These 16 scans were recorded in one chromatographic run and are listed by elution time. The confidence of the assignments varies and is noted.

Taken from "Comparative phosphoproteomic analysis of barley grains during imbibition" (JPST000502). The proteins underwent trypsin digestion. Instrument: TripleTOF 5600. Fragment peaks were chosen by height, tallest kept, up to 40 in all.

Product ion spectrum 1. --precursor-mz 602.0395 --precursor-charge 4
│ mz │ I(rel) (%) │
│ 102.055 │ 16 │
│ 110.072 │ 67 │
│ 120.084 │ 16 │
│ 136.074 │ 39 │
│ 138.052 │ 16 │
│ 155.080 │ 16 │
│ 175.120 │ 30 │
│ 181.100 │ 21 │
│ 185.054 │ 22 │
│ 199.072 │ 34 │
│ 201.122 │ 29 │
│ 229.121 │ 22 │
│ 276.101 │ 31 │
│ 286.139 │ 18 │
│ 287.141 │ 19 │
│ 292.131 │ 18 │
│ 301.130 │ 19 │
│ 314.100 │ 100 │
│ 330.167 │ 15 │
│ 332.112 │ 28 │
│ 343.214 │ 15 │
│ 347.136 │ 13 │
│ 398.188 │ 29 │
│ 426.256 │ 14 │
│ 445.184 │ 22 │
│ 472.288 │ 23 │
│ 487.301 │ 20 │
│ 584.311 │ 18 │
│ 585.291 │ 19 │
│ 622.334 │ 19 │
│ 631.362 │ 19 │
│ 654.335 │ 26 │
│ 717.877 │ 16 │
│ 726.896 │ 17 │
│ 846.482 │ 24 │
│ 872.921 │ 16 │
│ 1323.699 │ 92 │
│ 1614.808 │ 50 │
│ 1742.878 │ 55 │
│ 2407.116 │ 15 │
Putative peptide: DSEIAM(ox)GAYQPYHLANREPAR
ID confidence: fairly confident
Alternative assignments: nothing close
Annotation:
y1: 175.120
y3: 343.214
y11: 1323.699
y13: 1614.808
y15: 1742.878
b3: 332.112
y12-NH3^2+: 717.877
b2-H2O: 185.054
b3-H2O: 314.100
int(AM(ox)G): 276.101
int(YQ): 292.131
int(YH): 301.130
int(SEI): 330.167
imm. E: 102.055
imm. H: 110.072
imm. Y: 136.074

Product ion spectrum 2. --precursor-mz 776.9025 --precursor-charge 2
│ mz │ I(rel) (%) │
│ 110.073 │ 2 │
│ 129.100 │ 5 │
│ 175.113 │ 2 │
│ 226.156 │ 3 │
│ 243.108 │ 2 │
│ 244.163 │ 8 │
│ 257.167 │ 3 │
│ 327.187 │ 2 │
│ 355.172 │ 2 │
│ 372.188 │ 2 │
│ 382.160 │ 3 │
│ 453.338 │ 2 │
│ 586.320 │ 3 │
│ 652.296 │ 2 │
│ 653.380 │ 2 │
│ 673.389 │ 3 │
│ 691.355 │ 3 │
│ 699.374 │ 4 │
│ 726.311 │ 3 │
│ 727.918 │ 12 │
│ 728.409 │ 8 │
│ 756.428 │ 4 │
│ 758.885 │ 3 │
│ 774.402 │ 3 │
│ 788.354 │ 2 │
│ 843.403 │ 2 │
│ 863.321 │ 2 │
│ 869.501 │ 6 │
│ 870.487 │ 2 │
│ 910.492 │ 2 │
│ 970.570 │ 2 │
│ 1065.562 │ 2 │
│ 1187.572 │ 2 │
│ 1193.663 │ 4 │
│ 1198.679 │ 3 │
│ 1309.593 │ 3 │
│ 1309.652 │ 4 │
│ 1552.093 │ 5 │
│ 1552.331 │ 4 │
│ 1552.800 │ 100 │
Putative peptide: KQDITIT(ph)GASTLPK
ID confidence: fairly confident
Alternative assignments: nothing close
Annotation:
y2: 244.163
y7: 673.389
b3: 372.188
b5: 586.320
b12: 1309.652
y2-H2O: 226.156
y8-H3PO4: 756.428
y12-H3PO4: 1198.679
p-H3PO4^2+: 727.918
p: 1552.800

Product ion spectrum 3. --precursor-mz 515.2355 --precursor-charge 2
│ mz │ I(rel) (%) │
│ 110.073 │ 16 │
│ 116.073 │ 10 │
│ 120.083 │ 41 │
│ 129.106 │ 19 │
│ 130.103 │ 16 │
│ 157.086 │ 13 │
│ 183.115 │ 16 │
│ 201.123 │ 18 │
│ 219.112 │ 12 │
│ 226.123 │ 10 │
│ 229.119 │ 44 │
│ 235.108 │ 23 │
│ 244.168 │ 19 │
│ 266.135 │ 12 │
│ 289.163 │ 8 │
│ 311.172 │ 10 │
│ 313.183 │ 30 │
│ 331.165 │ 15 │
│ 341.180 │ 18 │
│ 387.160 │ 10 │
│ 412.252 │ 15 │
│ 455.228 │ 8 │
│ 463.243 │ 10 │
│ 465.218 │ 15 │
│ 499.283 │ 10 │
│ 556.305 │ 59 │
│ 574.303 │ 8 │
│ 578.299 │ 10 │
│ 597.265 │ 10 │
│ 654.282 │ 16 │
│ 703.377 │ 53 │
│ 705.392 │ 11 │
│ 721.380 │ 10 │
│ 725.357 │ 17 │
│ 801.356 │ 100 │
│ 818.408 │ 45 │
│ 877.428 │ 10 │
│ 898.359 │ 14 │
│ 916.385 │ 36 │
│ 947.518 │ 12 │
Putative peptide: LDFGSVS(ph)PK
ID confidence: confident
Alternative assignments: nothing close
Annotation:
y2: 244.168
y5: 597.265
y6: 654.282
y7: 801.356
y8: 916.385
b2: 229.119
y4-H3PO4: 412.252
y6-H3PO4: 556.305
y7-H3PO4: 703.377
y8-H3PO4: 818.408
a2: 201.123
imm. F: 120.083

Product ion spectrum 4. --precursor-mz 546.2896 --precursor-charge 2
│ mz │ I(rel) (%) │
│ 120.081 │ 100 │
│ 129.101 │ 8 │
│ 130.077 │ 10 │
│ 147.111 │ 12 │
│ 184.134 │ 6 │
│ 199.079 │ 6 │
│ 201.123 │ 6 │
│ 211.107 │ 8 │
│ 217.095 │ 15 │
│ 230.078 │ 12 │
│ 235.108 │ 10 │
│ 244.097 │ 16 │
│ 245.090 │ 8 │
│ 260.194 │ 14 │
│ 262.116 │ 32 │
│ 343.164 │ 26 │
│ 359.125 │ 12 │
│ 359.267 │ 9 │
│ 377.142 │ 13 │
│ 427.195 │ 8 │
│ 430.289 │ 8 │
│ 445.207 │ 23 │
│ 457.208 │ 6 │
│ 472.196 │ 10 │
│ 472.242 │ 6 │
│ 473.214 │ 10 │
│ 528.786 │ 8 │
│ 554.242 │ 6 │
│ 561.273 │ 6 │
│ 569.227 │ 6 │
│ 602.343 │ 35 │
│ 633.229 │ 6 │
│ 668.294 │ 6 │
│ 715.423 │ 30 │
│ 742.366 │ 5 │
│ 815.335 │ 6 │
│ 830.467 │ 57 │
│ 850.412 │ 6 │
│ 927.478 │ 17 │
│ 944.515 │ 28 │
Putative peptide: FNDLNEVIK
ID confidence: confident
Alternative assignments: nothing close
Annotation:
y1: 147.111
y2: 260.194
y3: 359.267
y5: 602.343
y6: 715.423
b2: 262.116
b3: 377.142
y1-H2O: 129.101
y8-NH3: 927.478
b2-NH3: 245.090
int(DLNE): 472.196
imm. F: 120.081

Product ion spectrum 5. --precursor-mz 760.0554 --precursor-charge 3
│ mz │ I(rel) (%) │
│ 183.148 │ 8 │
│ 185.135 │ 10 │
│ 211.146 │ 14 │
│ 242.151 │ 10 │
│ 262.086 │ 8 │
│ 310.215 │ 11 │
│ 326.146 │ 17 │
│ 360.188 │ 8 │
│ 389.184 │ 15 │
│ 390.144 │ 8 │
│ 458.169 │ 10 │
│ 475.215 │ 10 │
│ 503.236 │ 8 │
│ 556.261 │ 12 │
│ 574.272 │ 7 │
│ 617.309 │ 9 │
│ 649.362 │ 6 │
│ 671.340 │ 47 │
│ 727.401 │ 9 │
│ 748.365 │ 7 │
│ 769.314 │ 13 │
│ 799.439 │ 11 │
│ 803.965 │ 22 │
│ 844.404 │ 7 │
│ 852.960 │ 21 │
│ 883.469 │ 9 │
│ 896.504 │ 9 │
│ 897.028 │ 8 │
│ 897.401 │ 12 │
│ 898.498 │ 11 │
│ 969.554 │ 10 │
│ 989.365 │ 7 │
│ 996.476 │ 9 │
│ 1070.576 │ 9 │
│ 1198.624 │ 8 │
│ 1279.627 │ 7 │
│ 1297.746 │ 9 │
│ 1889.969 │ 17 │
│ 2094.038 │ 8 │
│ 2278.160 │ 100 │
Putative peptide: ALGM(ox)GGAPLVVQTAVKPVDSGS(ph)K
ID confidence: tentative
Alternative assignments: ALGM(ox)GGAPLVVQTAVKPVDS(ph)GSK [tentative]
Annotation (first sequence):
y4: 458.169
y7: 769.314
y8: 897.401
y9: 996.476
y16^2+: 852.960
y19: 1889.969
y21: 2094.038
b3: 242.151
b4: 389.184
b6: 503.236
b7: 574.272
b10: 883.469
b17^2+: 803.965
y4-H3PO4: 360.188
y5-H3PO4: 475.215
y7-H3PO4: 671.340
y8-H3PO4: 799.439
y9-H3PO4: 898.498
y10-H3PO4: 969.554
y11-H3PO4: 1070.576
y12-H3PO4: 1198.624
y13-H3PO4^2+: 649.362
y19-H3PO4^2+: 896.504
b7-H2O: 556.261
p-H3PO4^3+: 727.401
p: 2278.160
int(PL-CO): 183.148
int(PL): 211.146
int(GM(ox)G): 262.086
int(PLV): 310.215

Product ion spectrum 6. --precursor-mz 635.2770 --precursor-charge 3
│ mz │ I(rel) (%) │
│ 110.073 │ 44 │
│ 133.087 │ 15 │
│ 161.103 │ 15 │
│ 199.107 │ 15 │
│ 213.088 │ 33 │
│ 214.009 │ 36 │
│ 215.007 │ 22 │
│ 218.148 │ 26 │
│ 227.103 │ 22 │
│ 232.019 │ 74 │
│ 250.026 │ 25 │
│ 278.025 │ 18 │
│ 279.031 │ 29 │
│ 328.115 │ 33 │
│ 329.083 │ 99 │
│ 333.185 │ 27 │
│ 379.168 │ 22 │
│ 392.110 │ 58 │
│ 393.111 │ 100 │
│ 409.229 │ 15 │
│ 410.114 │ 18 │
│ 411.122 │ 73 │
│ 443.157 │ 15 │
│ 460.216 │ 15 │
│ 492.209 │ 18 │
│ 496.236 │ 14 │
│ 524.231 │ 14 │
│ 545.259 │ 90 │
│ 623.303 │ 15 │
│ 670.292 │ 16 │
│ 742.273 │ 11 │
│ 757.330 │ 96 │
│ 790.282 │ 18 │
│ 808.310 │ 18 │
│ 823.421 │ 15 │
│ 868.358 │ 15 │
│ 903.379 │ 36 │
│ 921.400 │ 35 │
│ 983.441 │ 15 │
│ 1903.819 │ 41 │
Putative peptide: M(ox)GS(ph)LHVSIPEPDPDDAK
ID confidence: fairly confident
Alternative assignments: nothing close
Annotation:
y2: 218.148
y5: 545.259
y7: 757.330
y7^2+: 379.168
y9: 983.441
b7: 808.310
b8: 921.400
y8-H2O: 868.358
b5-H3PO4: 524.231
b6-H3PO4: 623.303
b7-H2O: 790.282
b8-H3PO4: 823.421
b8-H2O: 903.379
p: 1903.819
int(DPD): 328.115
imm. H: 110.073

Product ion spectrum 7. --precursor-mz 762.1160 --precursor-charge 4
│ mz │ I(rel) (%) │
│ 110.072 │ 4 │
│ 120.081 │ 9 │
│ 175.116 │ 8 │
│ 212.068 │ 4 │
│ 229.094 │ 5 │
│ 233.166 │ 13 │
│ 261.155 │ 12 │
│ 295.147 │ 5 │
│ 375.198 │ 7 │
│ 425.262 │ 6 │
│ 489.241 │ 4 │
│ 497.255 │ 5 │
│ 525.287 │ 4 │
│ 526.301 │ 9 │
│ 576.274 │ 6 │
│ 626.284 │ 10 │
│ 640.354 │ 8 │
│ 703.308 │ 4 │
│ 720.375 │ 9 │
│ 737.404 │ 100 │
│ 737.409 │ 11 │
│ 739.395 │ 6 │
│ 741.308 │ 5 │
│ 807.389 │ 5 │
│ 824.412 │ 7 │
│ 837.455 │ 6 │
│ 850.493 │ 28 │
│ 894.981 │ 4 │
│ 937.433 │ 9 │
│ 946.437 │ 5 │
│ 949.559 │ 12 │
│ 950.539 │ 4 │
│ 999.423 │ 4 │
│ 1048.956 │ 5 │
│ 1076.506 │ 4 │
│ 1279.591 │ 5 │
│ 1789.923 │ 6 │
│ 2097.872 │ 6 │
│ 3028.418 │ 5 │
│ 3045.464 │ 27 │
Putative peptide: IFNNSSGSSS(ph)PVDGRPADEVVLPNTLHR
ID confidence: tentative
Alternative assignments: IFNNSS(ph)GSSSPVDGRPADEVVLPNTLHR [doubtful]; IFNNSSGSS(ph)SPVDGRPADEVVLPNTLHR [doubtful]; IFNNSSGS(ph)SSPVDGRPADEVVLPNTLHR [doubtful]
Annotation (first sequence):
y1: 175.116
y3: 425.262
y4: 526.301
y5: 640.354
y6: 737.404
y7: 850.493
y8: 949.559
y15^2+: 837.455
y16^2+: 894.981
b2: 261.155
b3: 375.198
b4: 489.241
b5: 576.274
b19^2+: 999.423
b20^2+: 1048.956
y2-NH3: 295.147
y6-NH3: 720.375
b7-NH3: 703.308
a2: 233.166
int(NN): 229.094
imm. H: 110.072
imm. F: 120.081

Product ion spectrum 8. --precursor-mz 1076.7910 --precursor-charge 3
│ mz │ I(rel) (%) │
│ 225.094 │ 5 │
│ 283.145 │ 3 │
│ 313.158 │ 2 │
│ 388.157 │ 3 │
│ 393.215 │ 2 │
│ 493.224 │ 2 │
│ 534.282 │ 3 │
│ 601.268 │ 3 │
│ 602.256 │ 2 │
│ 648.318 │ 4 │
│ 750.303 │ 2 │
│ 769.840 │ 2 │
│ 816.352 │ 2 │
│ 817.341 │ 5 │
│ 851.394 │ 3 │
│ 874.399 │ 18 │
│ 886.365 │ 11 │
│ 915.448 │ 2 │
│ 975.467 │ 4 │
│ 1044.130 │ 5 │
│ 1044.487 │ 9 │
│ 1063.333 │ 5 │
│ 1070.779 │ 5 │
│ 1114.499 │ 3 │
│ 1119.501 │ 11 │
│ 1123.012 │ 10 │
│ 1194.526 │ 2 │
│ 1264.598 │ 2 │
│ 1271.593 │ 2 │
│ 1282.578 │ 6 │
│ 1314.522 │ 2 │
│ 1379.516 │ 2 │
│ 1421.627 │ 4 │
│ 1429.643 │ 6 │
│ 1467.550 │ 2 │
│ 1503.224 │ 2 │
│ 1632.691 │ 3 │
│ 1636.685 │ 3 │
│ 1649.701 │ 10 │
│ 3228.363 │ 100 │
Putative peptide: SHYGGVSES(ph)PPSNSIGYFYGSTPENHSYK
ID confidence: fairly confident
Alternative assignments: nothing close
Annotation:
y5: 648.318
y7: 874.399
y8: 975.467
y10: 1119.501
y11: 1282.578
y12: 1429.643
y14: 1649.701
y20^2+: 1123.012
b3: 388.157
b6: 601.268
b8: 817.341
b13: 1379.516
b16: 1636.685
y9-H2O: 1044.487
y14-NH3: 1632.691
y14-H2O^2+: 816.352
y20-NH3^2+: 1114.499
b9-H3PO4: 886.365
b16-H3PO4^2+: 769.840
b17-H3PO4^2+: 851.394
p-H3PO4^3+: 1044.130
p-H2O^3+: 1070.779
p: 3228.363

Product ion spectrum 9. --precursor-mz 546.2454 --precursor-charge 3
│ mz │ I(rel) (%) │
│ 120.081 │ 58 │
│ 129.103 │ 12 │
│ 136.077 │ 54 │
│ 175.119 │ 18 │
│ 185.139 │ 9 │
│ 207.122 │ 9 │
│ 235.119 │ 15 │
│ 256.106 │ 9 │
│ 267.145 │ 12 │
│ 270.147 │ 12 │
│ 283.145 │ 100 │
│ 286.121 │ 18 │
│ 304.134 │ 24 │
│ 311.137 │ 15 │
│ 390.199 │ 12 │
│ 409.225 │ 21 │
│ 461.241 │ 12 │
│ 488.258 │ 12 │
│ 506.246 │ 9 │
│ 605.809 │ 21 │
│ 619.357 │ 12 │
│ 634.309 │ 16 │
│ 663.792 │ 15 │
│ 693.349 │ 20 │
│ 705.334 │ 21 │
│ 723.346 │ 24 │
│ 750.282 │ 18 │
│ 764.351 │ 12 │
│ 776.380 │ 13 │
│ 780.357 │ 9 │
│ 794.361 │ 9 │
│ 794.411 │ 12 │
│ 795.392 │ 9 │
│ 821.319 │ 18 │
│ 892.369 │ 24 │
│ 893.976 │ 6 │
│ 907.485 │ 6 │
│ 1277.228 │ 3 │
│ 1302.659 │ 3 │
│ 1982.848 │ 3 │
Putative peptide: YFFSSLAASSS(ph)PHR
ID confidence: leaning
Alternative assignments: YFFSSLAASS(ph)SPHR [doubtful]
Annotation (first sequence):
y1: 175.119
y3: 409.225
y6: 750.282
y7: 821.319
y8: 892.369
y12^2+: 663.792
b2: 311.137
y7-H3PO4: 723.346
y9-H3PO4: 907.485
a2: 283.145
int(PH-CO): 207.122
int(PH): 235.119
imm. F: 120.081
imm. Y: 136.077

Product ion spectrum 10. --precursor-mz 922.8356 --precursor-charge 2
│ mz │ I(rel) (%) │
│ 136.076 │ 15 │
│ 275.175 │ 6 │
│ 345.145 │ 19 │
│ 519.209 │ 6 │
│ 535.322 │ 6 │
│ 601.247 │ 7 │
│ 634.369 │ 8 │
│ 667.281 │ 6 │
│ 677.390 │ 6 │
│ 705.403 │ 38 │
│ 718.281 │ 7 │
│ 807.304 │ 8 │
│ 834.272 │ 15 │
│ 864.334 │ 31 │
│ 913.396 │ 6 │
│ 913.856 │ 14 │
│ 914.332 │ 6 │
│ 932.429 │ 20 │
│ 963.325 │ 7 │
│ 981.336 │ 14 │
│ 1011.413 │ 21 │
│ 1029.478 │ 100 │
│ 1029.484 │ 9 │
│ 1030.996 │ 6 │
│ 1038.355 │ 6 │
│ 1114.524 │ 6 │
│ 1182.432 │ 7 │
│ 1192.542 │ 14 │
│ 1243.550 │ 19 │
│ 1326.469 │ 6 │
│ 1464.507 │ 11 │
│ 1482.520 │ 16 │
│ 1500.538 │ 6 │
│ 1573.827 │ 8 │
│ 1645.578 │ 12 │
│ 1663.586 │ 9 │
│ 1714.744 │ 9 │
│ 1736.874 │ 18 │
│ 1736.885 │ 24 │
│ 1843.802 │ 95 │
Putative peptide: NTGSSSGY(ph)FGGSGSSSYY
ID confidence: fairly confident
Alternative assignments: nothing close
Annotation:
y2: 345.145
y4: 519.209
y8: 807.304
y9: 864.334
y10: 1011.413
b8: 834.272
b9: 981.336
b10: 1038.355
b12: 1182.432
b14: 1326.469
b16: 1500.538
b17: 1663.586
b9-H2O: 963.325
b16-H2O: 1482.520
b17-H2O: 1645.578
p-NH3^2+: 914.332
imm. Y: 136.076

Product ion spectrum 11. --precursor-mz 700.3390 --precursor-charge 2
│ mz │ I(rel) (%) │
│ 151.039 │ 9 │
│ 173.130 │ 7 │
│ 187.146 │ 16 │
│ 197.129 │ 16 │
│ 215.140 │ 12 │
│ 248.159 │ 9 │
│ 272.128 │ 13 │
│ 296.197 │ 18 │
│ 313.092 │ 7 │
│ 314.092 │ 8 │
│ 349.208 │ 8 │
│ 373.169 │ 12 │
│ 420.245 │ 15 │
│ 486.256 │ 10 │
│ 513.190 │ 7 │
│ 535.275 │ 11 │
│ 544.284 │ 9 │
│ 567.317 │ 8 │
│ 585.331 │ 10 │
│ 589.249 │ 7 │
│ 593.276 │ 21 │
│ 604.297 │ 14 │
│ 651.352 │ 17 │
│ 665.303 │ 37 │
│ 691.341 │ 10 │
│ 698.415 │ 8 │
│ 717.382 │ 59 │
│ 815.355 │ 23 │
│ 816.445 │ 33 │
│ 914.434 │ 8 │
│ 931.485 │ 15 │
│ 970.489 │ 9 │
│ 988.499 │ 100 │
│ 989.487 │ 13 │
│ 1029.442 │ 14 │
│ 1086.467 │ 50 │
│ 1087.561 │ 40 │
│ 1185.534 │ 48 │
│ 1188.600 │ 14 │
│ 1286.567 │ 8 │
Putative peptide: ITVGDVLS(ph)DATTK
ID confidence: confident
Alternative assignments: nothing close
Annotation:
y2: 248.159
y3: 349.208
y4: 420.245
y5: 535.275
y7: 815.355
y8: 914.434
y9: 1029.442
y10: 1086.467
y11: 1185.534
y11^2+: 593.276
y12: 1286.567
b2: 215.140
b5: 486.256
b6: 585.331
b7: 698.415
y6-H3PO4: 604.297
y7-H3PO4: 717.382
y8-H3PO4: 816.445
y9-H3PO4: 931.485
y10-H3PO4: 988.499
y11-H3PO4: 1087.561
y11-H3PO4^2+: 544.284
y12-H3PO4: 1188.600
b2-H2O: 197.129
b3-H2O: 296.197
b6-H2O: 567.317
a2: 187.146
p-H3PO4^2+: 651.352
p-H2O^2+: 691.341
int(TVGD): 373.169

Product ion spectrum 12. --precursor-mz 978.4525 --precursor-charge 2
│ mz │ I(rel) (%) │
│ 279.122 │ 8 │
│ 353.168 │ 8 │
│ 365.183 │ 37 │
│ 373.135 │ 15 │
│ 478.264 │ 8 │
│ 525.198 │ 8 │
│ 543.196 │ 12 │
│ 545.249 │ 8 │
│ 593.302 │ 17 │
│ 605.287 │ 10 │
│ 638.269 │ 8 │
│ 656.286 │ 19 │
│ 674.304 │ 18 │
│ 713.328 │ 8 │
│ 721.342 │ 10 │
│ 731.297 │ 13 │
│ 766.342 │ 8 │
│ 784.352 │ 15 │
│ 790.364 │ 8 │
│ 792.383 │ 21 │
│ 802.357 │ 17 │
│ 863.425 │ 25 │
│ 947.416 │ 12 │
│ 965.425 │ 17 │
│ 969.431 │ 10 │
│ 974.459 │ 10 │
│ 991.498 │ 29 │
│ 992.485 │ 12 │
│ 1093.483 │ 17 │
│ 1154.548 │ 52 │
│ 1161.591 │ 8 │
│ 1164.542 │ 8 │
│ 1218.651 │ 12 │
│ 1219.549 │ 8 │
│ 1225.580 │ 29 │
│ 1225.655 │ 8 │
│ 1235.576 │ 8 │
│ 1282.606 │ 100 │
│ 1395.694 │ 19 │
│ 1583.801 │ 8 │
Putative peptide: DAADSTLGAYQAAQDIAM(ox)K
ID confidence: confident
Alternative assignments: nothing close
Annotation:
y3: 365.183
y4: 478.264
y5: 593.302
y6: 721.342
y7: 792.383
y8: 863.425
y9: 991.498
y10: 1154.548
y11: 1225.580
y12: 1282.606
y13: 1395.694
y15: 1583.801
b4: 373.135
b7: 674.304
b9: 802.357
b10: 965.425
b11: 1093.483
b13: 1235.576
y9-NH3: 974.459
y11-CH4SO: 1161.591
b6-H2O: 543.196
b7-H2O: 656.286
b9-H2O: 784.352
b10-H2O: 947.416
p-H2O^2+: 969.431

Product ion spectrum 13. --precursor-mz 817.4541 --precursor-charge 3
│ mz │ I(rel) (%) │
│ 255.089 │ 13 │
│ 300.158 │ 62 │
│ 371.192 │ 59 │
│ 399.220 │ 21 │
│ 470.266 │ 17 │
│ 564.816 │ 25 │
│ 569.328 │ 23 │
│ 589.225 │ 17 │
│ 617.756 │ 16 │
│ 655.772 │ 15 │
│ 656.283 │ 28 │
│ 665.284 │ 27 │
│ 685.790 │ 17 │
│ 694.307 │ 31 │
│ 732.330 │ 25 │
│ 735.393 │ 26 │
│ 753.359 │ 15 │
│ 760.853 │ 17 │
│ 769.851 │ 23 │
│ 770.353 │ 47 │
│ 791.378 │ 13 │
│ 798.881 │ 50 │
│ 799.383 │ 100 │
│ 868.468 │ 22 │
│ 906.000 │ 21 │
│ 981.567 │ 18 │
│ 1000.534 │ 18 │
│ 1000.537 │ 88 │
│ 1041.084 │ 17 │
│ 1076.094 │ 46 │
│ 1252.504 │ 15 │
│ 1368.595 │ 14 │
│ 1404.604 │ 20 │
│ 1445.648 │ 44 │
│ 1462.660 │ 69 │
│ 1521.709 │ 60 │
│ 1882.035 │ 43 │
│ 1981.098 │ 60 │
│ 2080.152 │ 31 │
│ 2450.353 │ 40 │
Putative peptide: DAIAVVAEVLNQVKPEEITGVAGK
ID confidence: fairly confident
Alternative assignments: nothing close
Annotation:
y10: 1000.534
y11^2+: 564.816
y14^2+: 735.393
y17^2+: 906.000
y18: 1882.035
y19: 1981.098
y20: 2080.152
y21^2+: 1076.094
b3: 300.158
b4: 371.192
b5: 470.266
b6: 569.328
b9: 868.468
b10: 981.567
p: 2450.353

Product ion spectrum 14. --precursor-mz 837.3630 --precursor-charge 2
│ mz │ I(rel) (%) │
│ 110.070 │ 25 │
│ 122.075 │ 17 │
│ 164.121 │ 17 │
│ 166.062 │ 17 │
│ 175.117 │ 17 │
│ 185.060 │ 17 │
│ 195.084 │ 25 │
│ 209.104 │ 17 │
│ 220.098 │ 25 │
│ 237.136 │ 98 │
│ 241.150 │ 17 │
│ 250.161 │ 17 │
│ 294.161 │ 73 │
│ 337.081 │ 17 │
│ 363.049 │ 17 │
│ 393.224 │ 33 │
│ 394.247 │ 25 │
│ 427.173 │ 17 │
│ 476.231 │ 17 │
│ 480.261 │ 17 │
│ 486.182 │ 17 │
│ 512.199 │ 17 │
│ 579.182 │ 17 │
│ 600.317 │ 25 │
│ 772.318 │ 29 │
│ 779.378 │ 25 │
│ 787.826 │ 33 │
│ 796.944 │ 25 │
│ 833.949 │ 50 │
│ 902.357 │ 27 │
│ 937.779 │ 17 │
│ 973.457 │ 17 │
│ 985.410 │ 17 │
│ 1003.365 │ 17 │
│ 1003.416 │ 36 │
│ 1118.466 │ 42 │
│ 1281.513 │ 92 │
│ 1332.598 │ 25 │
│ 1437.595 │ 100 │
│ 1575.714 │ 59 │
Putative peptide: VHGVYDGSSPY(ph)STPK
ID confidence: fairly confident
Alternative assignments: nothing close
Annotation:
y6: 772.318
y9: 1003.416
y11: 1281.513
y13: 1437.595
y14^2+: 787.826
b2: 237.136
b3: 294.161
b4: 393.224
y9-H2O: 985.410
imm. H: 110.070

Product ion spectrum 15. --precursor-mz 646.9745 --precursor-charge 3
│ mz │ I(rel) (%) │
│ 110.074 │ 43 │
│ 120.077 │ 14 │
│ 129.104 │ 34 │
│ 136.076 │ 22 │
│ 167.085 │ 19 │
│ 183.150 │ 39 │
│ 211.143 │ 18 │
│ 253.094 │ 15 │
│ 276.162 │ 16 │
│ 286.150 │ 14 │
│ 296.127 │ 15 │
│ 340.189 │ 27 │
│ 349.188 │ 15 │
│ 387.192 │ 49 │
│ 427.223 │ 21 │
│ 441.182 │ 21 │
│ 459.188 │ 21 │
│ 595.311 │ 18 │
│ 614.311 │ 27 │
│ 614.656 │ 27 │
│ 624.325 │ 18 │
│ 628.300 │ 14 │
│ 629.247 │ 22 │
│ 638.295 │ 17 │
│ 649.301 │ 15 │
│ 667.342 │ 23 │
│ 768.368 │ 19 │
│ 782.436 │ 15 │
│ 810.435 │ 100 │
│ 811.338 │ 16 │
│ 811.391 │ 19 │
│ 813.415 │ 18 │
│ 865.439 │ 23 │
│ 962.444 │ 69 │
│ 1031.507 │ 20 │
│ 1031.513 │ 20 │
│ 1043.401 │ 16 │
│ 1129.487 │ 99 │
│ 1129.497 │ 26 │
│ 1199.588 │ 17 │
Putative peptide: SKPIESPAPS(ph)PTYVEEK
ID confidence: fairly confident
Alternative assignments: nothing close
Annotation:
y2: 276.162
y5: 667.342
y6: 768.368
y7: 865.439
y9: 1129.487
y11^2+: 649.301
b8: 810.435
y1-H2O: 129.104
y3-H2O: 387.192
y9-H3PO4: 1031.507
y11-H3PO4: 1199.588
y15-H3PO4^2+: 813.415
b6-H2O: 624.325
b12-NH3^2+: 628.300
p-H3PO4^3+: 614.311
int(PIE): 340.189
int(PIES): 427.223
int(PIESPA): 595.311
imm. Y: 136.076

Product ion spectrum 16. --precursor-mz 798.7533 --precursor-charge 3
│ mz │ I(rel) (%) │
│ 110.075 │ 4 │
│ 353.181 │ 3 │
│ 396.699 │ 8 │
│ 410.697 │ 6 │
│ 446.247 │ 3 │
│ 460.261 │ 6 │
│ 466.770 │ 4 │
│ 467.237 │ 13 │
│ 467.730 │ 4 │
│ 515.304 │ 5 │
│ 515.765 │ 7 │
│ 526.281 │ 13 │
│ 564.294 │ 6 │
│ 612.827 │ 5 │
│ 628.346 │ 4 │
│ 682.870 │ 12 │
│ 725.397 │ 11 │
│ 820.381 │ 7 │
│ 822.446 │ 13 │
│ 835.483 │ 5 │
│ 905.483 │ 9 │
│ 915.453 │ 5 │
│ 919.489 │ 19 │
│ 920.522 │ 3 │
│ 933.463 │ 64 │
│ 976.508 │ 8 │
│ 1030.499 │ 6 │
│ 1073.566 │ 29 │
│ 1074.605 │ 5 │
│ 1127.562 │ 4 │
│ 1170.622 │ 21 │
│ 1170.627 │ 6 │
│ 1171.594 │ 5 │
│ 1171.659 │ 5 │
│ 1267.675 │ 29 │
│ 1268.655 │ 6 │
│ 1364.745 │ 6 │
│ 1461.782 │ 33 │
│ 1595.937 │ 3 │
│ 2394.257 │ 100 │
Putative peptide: RGRSS(ph)PVLPPPPPGPPPPAAQNK
ID confidence: fairly confident
Alternative assignments: RGRS(ph)SPVLPPPPPGPPPPAAQNK [doubtful]
Annotation (first sequence):
y6: 628.346
y7: 725.397
y8: 822.446
y9: 919.489
y9^2+: 460.261
y10: 976.508
y11: 1073.566
y12: 1170.627
y13: 1267.675
y14: 1364.745
y14^2+: 682.870
y15: 1461.782
b7: 820.381
b7^2+: 410.697
b8: 933.463
b8^2+: 467.237
b9: 1030.499
b9^2+: 515.765
b10: 1127.562
b10^2+: 564.294
b11^2+: 612.827
y19-H3PO4^2+: 920.522
b5-H3PO4: 526.281
b8-H3PO4: 835.483
b8-H2O: 915.453
b9-H3PO4^2+: 466.770
b10-H3PO4^2+: 515.304
p: 2394.257